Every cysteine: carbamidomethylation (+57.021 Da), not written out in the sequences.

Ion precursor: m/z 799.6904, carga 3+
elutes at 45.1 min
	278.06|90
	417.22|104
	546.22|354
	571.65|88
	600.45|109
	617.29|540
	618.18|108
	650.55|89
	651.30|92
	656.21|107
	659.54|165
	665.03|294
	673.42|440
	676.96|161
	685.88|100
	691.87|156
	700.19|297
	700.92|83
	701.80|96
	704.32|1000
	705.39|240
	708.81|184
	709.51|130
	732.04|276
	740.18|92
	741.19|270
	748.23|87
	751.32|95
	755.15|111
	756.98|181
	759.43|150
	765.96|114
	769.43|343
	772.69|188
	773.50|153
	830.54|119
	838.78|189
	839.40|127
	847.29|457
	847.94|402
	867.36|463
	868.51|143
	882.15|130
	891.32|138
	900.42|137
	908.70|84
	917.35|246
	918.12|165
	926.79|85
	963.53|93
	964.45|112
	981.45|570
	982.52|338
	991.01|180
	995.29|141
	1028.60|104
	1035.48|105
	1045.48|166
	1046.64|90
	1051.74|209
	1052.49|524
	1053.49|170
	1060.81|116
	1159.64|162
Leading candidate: NYNKQASE[Dehydrated]QNWANYSAEQNR (55%); else NYNKQAS[Dehydrated]EQNWANYSAEQNR (30%)
What each peak is, assuming the first:
278.06: b2
417.22: y3
546.22: y4
617.29: y5
618.18: y5 M+1
673.42: b11^2
676.96: y11^2
704.32: y6
705.39: y6 M+1
708.81: b12^2
756.98: b13-18^2
765.96: b13^2
847.29: b14^2
867.36: y7
868.51: y7 M+1
900.42: b8-17
917.35: b8
981.45: y8
982.52: y8 M+1
991.01: b17^2
1035.48: y9-17
1045.48: b9
1046.64: b9 M+1
1052.49: y9
1053.49: y9 M+1
1060.81: y18^2
1159.64: b10

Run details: The study covers Mus musculus and Rattus norvegicus. Proteins were proteolysed with trypsin. These are CID spectra. MS2 resolution: low (0.5 m/z tolerance).